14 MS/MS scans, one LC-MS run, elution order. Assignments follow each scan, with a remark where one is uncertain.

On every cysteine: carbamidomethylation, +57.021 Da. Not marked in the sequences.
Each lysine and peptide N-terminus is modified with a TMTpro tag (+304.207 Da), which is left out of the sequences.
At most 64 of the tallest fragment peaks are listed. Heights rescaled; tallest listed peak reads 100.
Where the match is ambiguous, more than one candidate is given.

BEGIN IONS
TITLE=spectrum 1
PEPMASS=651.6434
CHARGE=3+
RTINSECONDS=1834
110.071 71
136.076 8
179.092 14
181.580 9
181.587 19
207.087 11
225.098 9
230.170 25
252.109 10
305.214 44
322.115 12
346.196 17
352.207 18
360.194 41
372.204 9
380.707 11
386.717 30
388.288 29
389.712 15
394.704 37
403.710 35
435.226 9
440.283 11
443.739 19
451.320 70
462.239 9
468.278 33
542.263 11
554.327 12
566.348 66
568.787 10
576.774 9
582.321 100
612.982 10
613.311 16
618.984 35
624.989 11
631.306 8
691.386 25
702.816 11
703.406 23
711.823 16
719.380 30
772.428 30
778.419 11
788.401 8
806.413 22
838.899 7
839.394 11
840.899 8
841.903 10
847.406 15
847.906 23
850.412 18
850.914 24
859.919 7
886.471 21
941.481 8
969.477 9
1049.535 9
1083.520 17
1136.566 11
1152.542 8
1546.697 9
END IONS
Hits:
#1 YNHSYNS[Phospho]HDK | 99%
Matched intensity: 72%
From protein: Malaria antigen (PF3D7_1325400, Q8IE65)
Location: 421-430
Ions assigned: {"y1": 451.320, "y2": 566.348, "y3": 703.406, "y3^2+": 352.207, "b1": 468.278, "b2": 582.321, "b3": 719.380, "b3^2+": 360.194, "b4": 806.413, "b4^2+": 403.710, "b5": 969.477, "b6": 1083.520, "b6^2+": 542.263, "y4-98": 772.428, "y4-98^2+": 386.717, "y5-98": 886.471, "y5-98^2+": 443.739, "y6-98": 1049.535, "y7-98": 1136.566, "y7-98^2+": 568.787, "b4-18": 788.401, "b4-18^2+": 394.704, "b7-98": 1152.542, "b7-98^2+": 576.774, "b9-98^2+": 702.816, "a1": 440.283, "a2": 554.327, "a3": 691.386, "a4": 778.419, "a5": 941.481, "precursor-98^3+": 618.984, "internal-HS-18": 207.087, "internal-HS": 225.098, "internal-NH": 252.109, "immonium H": 110.071, "immonium Y": 136.076, "cleaved tag": 305.214}

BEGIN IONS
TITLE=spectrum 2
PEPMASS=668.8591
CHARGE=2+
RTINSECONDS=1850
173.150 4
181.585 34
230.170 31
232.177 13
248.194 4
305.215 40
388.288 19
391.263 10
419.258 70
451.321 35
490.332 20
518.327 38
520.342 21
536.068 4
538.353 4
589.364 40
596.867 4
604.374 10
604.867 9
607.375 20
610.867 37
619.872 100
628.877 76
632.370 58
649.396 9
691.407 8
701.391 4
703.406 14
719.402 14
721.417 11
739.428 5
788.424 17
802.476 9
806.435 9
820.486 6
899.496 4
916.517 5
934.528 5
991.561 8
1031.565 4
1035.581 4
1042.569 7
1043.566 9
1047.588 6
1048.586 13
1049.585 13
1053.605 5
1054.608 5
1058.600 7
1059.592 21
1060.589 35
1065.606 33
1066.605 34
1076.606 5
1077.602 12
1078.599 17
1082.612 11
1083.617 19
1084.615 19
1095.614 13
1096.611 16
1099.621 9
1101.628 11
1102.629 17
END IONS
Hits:
#1 NSGVGS[Phospho]K | 65%
#2 NS[Phospho]GVGSK | 25%
From protein: Uncharacterized protein (PF3D7_1248700, Q8I4U7)
Location: 739-745
Ions assigned (top candidate): {"y1": 451.321, "b1": 419.258, "b5": 719.402, "y2-98": 520.342, "y6-98": 820.486, "b5-18": 701.391, "b6-98": 788.424, "a1": 391.263, "a5": 691.407, "precursor-98^2+": 619.872, "cleaved tag": 305.215}

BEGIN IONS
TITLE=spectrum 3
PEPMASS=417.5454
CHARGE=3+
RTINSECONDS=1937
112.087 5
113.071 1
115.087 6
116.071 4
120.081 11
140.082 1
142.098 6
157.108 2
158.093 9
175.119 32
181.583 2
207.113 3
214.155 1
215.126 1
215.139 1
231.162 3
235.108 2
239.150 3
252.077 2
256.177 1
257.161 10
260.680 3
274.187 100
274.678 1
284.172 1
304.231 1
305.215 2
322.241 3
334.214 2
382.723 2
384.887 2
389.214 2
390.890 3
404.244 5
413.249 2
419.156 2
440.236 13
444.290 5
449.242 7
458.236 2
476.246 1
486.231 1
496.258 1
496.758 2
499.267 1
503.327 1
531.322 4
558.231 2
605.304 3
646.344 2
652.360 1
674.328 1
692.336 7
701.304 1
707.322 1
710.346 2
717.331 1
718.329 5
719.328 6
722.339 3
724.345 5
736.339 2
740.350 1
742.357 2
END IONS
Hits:
#1 RSFS[Phospho]DVR | 90%
#2 RS[Phospho]FSDVR | 5%
Matched intensity: 67%
From protein: Uncharacterized protein (PF3D7_1464500, Q8IKJ2)
Location: 1475-1481
Ions assigned (top candidate): {"y1": 175.119, "y2": 274.187, "y3": 389.214, "b1^2+": 231.162, "b2^2+": 274.678, "y1-18": 157.108, "y1-17": 158.093, "y2-18": 256.177, "y2-17": 257.161, "y4-98": 458.236, "y5-98": 605.304, "y6-98": 692.336, "b2-17": 531.322, "b4-98^2+": 382.723, "b5-98^2+": 440.236, "precursor-98^3+": 384.887, "internal-SF-28": 207.113, "internal-SF": 235.108, "immonium R-17": 112.087, "immonium F": 120.081, "cleaved tag": 305.215}

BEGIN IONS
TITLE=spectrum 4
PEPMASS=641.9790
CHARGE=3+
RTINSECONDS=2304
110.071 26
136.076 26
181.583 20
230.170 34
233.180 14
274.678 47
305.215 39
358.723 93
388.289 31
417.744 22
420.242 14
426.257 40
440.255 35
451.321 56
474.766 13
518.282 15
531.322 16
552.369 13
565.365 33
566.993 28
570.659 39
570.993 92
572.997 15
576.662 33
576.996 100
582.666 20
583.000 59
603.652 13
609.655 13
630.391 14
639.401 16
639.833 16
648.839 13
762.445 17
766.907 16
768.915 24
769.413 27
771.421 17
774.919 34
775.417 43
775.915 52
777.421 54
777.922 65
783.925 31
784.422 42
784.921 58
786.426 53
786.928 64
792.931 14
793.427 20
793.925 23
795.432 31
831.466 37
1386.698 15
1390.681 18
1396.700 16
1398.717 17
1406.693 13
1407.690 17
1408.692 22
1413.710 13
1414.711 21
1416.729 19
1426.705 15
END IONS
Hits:
#1 SRVS[Phospho]YSS[Phospho]QNK | 85%
#2 SRVS[Phospho]YS[Phospho]SQNK | 10%
Matched intensity: 19%
From protein: Regulator of chromosome condensation, putative (PF3D7_0418600, Q8I1Q1)
Location: 1892-1901
Ions assigned (top candidate): {"y1": 451.321, "y2": 565.365, "b2^2+": 274.678, "y4-98": 762.445, "b2-17": 531.322, "b3-17": 630.391, "b4-98^2+": 358.723, "b5-98^2+": 440.255, "immonium Y": 136.076, "cleaved tag": 305.215}

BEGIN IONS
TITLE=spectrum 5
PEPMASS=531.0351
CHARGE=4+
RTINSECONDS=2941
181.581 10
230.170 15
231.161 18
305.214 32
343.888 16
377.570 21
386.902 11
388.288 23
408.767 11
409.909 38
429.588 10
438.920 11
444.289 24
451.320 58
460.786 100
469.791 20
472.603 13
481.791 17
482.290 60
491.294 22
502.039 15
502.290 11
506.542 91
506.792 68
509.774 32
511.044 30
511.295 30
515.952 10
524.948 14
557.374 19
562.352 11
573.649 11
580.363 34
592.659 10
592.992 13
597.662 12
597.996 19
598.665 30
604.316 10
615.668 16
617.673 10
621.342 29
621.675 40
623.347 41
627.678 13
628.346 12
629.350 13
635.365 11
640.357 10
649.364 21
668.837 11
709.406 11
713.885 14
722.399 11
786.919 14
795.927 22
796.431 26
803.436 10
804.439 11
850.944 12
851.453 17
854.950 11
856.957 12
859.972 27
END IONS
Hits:
#1 RIIEGRES[Phospho]SEEK | 75%
#2 RIIEGRESS[Phospho]EEK | 25%
From protein: DnaJ protein, putative (PF3D7_1005600, C6S3C2)
Location: 81-92
Ions assigned (top candidate): {"y1": 451.320, "y2": 580.363, "y3": 709.406, "y4": 796.431, "b1^2+": 231.161, "b4^2+": 408.767, "b6^3+": 343.888, "b7^3+": 386.902, "y2-18": 562.352, "y8-98^2+": 604.316, "y9-98^2+": 668.837, "b2-17": 557.374, "b10-98^2+": 722.399, "b11-98^2+": 786.919, "precursor-98^4+": 506.542, "cleaved tag": 305.214, "precursor-98^4+ iso1": 506.792}

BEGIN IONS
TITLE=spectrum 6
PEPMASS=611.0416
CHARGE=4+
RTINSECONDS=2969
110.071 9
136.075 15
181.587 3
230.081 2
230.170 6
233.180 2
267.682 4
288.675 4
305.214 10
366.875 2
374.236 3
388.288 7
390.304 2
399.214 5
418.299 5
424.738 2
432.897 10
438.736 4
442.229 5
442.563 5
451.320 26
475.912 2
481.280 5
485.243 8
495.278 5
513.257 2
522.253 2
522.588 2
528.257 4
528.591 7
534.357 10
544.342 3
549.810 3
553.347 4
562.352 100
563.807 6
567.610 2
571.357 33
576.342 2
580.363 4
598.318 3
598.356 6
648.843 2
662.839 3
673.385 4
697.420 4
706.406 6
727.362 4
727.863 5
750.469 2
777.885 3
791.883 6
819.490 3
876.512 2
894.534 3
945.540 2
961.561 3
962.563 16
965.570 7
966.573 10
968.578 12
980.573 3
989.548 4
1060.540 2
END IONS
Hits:
#1 RDHYIHS[Phospho]EEEYM[Oxidation]K | 99%
Matched intensity: 28%
From protein: Uncharacterized protein (PF3D7_1358200, C0H5I8)
Location: 111-123
Ions assigned: {"y1": 451.320, "y2": 598.356, "b2": 576.342, "b2^2+": 288.675, "b4^2+": 438.736, "b5": 989.548, "b5^2+": 495.278, "b6^2+": 563.807, "y2-64": 534.357, "y3-64": 697.420, "b7-98^2+": 598.318, "b8-98^2+": 662.839, "b9-98^2+": 727.362, "b10-98^2+": 791.883, "immonium H": 110.071, "immonium Y": 136.075, "cleaved tag": 305.214, "b9-98^2+ iso1": 727.863}

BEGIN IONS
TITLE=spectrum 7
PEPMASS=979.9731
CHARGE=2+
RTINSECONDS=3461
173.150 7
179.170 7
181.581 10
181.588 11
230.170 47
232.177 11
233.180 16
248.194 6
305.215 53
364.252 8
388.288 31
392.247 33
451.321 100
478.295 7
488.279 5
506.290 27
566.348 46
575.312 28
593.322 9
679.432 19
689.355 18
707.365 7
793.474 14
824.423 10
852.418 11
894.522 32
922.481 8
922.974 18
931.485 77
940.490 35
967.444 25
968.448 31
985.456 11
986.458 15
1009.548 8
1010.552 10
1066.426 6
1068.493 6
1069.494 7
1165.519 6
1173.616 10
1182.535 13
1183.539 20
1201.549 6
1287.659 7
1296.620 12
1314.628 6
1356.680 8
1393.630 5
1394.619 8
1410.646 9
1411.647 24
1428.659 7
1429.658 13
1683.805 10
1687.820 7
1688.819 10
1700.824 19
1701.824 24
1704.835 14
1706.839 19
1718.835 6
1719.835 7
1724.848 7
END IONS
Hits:
#1 SNS[Phospho]NYDTNIDK | 98%
Matched intensity: 45%
From protein: Syntaxin, Qa-SNARE family (PF3D7_1104100, Q8IIW1)
Location: 151-161
Ions assigned: {"y1": 451.321, "y2": 566.348, "y3": 679.432, "y4": 793.474, "y5": 894.522, "y6": 1009.548, "b1": 392.247, "b2": 506.290, "b2-18": 488.279, "b3-98": 575.312, "b4-98": 689.355, "b5-98": 852.418, "b6-98": 967.444, "b7-98": 1068.493, "b8-98": 1182.535, "b10-98": 1410.646, "a1": 364.252, "a2": 478.295, "cleaved tag": 305.215, "b6-98 iso1": 968.448, "b7-98 iso1": 1069.494}

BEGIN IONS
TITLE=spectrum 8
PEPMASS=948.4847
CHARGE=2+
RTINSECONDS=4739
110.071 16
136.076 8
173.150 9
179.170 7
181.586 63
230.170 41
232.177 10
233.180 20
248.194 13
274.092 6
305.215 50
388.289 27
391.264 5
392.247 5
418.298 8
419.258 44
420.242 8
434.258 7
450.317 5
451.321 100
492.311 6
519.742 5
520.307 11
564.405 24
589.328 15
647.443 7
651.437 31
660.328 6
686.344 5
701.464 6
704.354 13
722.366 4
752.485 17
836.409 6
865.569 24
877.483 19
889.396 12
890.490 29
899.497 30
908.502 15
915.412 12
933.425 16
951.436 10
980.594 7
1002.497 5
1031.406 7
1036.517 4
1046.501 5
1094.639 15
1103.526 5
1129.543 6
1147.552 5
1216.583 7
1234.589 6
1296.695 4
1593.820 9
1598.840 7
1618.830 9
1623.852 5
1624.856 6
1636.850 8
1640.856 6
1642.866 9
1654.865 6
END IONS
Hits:
#1 NTS[Phospho]DNDLTSLK | 95%
Matched intensity: 47%
From protein: AP2/ERF domain-containing protein PFD0985w (PFD0985w, Q8I1N6)
Location: 1872-1882
Ions assigned: {"y1": 451.321, "y2": 564.405, "y3": 651.437, "y4": 752.485, "y5": 865.569, "y6": 980.594, "y7": 1094.639, "b1": 419.258, "b2": 520.307, "b6": 1031.406, "b3-98": 589.328, "b4-98": 704.354, "b6-98": 933.425, "b7-98": 1046.501, "b8-98": 1147.552, "b9-98": 1234.589, "a1": 391.264, "a2": 492.311, "precursor-98^2+": 899.497, "cleaved tag": 305.215}

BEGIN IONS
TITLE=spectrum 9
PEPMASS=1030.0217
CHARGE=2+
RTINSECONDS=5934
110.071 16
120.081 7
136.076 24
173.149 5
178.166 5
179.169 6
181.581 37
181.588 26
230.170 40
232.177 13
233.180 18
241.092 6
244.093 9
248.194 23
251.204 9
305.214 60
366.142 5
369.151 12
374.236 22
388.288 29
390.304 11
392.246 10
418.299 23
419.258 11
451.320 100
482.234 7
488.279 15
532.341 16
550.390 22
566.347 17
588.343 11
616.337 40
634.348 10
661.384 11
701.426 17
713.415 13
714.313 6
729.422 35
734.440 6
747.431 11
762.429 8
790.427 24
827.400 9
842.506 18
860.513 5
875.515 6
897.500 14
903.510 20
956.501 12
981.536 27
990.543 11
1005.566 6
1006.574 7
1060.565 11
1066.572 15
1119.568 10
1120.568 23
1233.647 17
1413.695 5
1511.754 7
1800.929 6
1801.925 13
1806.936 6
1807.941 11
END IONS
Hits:
#1 S[Phospho]NQIIYNEFDK | 99%
Matched intensity: 36%
From protein: Uncharacterized protein (PF3D7_1464500, Q8IKJ2)
Location: 2817-2827
Ions assigned: {"y1": 451.320, "y2": 566.347, "y3": 713.415, "y5": 956.501, "y6": 1119.568, "b3": 714.313, "b4": 827.400, "b2-98": 488.279, "b3-98": 616.337, "b4-98": 729.422, "b5-98": 842.506, "b6-98": 1005.566, "immonium F": 120.081, "immonium Y": 136.076, "cleaved tag": 305.214, "b6-98 iso1": 1006.574}

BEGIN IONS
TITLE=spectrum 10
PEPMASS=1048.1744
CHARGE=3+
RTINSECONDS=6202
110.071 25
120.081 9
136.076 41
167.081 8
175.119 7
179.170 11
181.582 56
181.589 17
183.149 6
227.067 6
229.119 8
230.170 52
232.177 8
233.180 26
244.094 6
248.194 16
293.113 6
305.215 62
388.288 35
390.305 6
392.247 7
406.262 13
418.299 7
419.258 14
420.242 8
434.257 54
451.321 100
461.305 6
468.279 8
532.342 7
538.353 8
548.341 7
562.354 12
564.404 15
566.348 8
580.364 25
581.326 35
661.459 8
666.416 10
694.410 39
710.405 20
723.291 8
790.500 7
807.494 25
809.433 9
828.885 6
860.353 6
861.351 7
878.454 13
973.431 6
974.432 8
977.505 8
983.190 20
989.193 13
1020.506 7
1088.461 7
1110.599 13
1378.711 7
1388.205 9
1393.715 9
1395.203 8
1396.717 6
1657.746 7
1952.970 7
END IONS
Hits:
#1 EFIITSDVDS[Phospho]NEKS[Phospho]NDEK | 90%
#2 EFIITS[Phospho]DVDSNEKS[Phospho]NDEK | 5%
Matched intensity: 41%
From protein: Uncharacterized protein (PF3D7_1014900, Q8IJP6)
Location: 979-996
Ions assigned (top candidate): {"y1": 451.321, "y2": 580.364, "y4": 809.433, "b1": 434.257, "b2": 581.326, "b3": 694.410, "b4": 807.494, "b7": 1110.599, "y2-18": 562.354, "y5-98": 878.454, "b10-98": 1393.715, "a1": 406.262, "a3": 666.416, "immonium F": 120.081, "cleaved tag": 305.215}

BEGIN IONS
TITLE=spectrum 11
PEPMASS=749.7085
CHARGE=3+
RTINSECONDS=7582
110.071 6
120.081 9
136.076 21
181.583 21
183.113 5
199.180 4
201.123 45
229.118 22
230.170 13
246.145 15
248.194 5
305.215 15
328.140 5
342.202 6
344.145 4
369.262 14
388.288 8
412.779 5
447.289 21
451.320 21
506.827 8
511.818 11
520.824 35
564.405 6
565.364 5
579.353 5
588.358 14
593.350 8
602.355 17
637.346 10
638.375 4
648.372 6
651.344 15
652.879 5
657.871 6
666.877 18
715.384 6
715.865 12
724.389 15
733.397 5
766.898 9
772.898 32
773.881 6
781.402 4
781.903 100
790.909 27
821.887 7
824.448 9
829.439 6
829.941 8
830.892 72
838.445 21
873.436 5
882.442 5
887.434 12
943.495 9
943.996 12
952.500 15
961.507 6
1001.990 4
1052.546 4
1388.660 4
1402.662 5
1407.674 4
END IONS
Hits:
#1 KSS[Phospho]FYEDDLLDIN | 95%
#2 KS[Phospho]SFYEDDLLDIN | 5%
Matched intensity: 55%
From protein: Bifunctional glucose-6-phosphate 1-dehydrogenase/6-phosphogluconolactonase (GluPho, Q8IKU0)
Location: 898-910
Ions assigned (top candidate): {"y2": 246.145, "b1^2+": 369.262, "b2^2+": 412.779, "b5^2+": 651.344, "b6^2+": 715.865, "b8^2+": 830.892, "b9^2+": 887.434, "y2-17": 229.118, "y3-17": 344.145, "b3-98^2+": 447.289, "b4-98^2+": 520.824, "b5-98^2+": 602.355, "b6-98^2+": 666.877, "b7-98^2+": 724.389, "b8-98^2+": 781.903, "b8-18^2+": 821.887, "b9-98^2+": 838.445, "b11-98^2+": 952.500, "internal-DLL": 342.202, "immonium F": 120.081, "immonium Y": 136.076, "cleaved tag": 305.215}

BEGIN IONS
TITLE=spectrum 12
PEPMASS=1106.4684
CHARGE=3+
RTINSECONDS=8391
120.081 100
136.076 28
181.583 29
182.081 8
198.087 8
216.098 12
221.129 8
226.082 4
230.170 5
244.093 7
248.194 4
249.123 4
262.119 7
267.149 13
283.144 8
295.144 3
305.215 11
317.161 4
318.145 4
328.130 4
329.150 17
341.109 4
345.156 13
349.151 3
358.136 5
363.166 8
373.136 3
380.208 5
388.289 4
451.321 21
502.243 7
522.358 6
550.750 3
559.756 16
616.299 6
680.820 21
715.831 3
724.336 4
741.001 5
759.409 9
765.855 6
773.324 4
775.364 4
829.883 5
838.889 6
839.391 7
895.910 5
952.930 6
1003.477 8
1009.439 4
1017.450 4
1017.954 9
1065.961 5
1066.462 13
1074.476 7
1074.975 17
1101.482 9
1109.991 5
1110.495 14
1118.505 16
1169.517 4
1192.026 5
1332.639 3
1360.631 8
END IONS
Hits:
#1 S[Phospho]RNDEDDLESTQNNENAYFNTFFY | 99%
Matched intensity: 65%
From protein: CST complex subunit STN1 (PF3D7_1112400, Q8IIN9)
Location: 168-191
Ions assigned: {"y1": 182.081, "y2": 329.150, "b10^2+": 773.324, "y9-17": 1169.517, "b3-18": 724.336, "b3-17^2+": 363.166, "b4-98": 759.409, "b4-98^2+": 380.208, "b6-98": 1003.477, "b6-98^2+": 502.243, "b7-98": 1118.505, "b7-98^2+": 559.756, "b8-98^2+": 616.299, "b9-98": 1360.631, "b9-98^2+": 680.820, "b12-98^2+": 838.889, "b13-98^2+": 895.910, "b14-98^2+": 952.930, "b15-98^2+": 1017.450, "b16-98^2+": 1074.476, "b17-98^2+": 1109.991, "internal-NT-18": 198.087, "internal-NT": 216.098, "internal-TF-28": 221.129, "internal-NE-18": 226.082, "internal-NE": 244.093, "internal-TF": 249.123, "internal-FN": 262.119, "internal-FF-28": 267.149, "internal-FF": 295.144, "internal-NAY": 349.151, "internal-NNE": 358.136, "immonium F": 120.081, "immonium Y": 136.076, "cleaved tag": 305.215, "b12-98^2+ iso1": 839.391}

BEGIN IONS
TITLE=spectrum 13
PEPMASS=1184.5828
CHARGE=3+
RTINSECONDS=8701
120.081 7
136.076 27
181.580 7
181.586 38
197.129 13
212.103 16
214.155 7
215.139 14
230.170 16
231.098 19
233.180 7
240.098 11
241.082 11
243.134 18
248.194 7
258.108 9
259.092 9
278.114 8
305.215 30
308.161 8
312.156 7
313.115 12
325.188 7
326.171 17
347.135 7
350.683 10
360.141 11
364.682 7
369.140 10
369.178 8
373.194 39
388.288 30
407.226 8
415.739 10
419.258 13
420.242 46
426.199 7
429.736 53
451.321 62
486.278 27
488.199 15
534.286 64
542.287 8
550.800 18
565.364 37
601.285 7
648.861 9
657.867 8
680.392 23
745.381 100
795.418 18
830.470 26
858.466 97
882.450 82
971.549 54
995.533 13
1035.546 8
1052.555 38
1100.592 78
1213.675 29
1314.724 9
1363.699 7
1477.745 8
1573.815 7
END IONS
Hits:
#1 DNPNILEITEEQIYNS[Phospho]ELGISDDNK | 98%
Matched intensity: 70%
From protein: ethanolamine-phosphate cytidylyltransferase (PF3D7_1347700, Q8IDM2)
Location: 336-360
Ions assigned: {"y1": 451.321, "y2": 565.364, "y3": 680.392, "y4": 795.418, "y5": 882.450, "y6": 995.533, "y7": 1052.555, "b1": 420.242, "b2": 534.286, "b4": 745.381, "b5": 858.466, "b6": 971.549, "b7": 1100.592, "b8": 1213.675, "b9": 1314.724, "y10-98": 1363.699, "y11-98": 1477.745, "a5": 830.470, "internal-IT-18": 197.129, "internal-NP": 212.103, "internal-IT": 215.139, "internal-TE": 231.098, "internal-EQ-18": 240.098, "internal-EE-18": 241.082, "internal-LE": 243.134, "internal-EQ": 258.108, "internal-EE": 259.092, "internal-YN": 278.114, "internal-PNI": 325.188, "internal-TEE": 360.141, "internal-TEEQ": 488.199, "immonium Y": 136.076, "cleaved tag": 305.215}

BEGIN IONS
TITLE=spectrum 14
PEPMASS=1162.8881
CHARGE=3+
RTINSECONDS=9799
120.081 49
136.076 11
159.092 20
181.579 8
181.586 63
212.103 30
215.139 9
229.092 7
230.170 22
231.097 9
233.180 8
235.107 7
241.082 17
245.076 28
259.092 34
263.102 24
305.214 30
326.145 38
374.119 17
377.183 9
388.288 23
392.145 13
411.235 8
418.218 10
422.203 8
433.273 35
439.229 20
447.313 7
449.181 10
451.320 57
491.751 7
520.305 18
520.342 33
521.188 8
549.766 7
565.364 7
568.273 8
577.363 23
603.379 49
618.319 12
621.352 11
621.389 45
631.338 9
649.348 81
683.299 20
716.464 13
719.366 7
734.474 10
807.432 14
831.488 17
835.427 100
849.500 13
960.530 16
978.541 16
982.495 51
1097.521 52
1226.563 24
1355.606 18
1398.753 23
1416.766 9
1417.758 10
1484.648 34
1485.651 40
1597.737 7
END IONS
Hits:
#1 QSEWFDEEEIFDLPNNLEDITS[Phospho]K | 99%
Matched intensity: 76%
From protein: Rhoptry protein (PF3D7_1466900, Q8IKG8)
Location: 79-101
Ions assigned: {"y1": 451.320, "y2": 618.319, "y3": 719.366, "b1": 433.273, "b2": 520.305, "b3": 649.348, "b4": 835.427, "b5": 982.495, "b6": 1097.521, "b7": 1226.563, "b8": 1355.606, "b9": 1484.648, "b10": 1597.737, "y2-98": 520.342, "y3-98": 621.389, "y4-98": 734.474, "y5-98": 849.500, "y6-98": 978.541, "y10-98": 1416.766, "b3-18": 631.338, "a3": 621.352, "a4": 807.432, "internal-PN": 212.103, "internal-IT": 215.139, "internal-NN": 229.092, "internal-EE-28": 231.097, "internal-FD-28": 235.107, "internal-EE-18": 241.082, "internal-DE": 245.076, "internal-EE": 259.092, "internal-FD": 263.102, "internal-PNN": 326.145, "internal-DEE": 374.119, "internal-FDE": 392.145, "internal-LPNN": 439.229, "internal-WFD": 449.181, "internal-FDEE": 521.188, "internal-PNNLE": 568.273, "internal-PNNLED": 683.299, "immonium F": 120.081, "immonium W": 159.092, "cleaved tag": 305.214, "y10-98 iso1": 1417.758, "b9 iso1": 1485.651}

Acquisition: The sample originates from Plasmodium falciparum 3D7. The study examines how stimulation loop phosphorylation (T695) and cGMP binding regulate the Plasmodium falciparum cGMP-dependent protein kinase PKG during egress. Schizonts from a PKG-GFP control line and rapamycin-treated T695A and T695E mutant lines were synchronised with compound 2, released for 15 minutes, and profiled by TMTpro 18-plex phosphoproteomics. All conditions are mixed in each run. Saponin-lysed schizonts, urea extraction, LysC/trypsin digestion, TMTpro 18-plex labelling, SMOAC (TiO2 and Fe-NTA) phosphopeptide enrichment, high-pH reversed-phase fractionation; nanoLC on 50 cm EASY-Spray column, Orbitrap DDA with HCD MS2 and SPS MS3. The sample: strain: 3D7; material: schizonts; treatment: compound 2 for 2 h then washout for 15 min; extract: phosphopeptides (SMOAC TiO2 and Fe-NTA), high pH reversed-phase fraction; tmt mix: PKG-GFP control, pkg T695A and pkg T695E lines (rapamycin treated), 3 biological x 2 technical replicates; fraction: 4. Digestion protease: trypsin. For these measurements the instrument was Orbitrap Eclipse and fragmentation was done by HCD.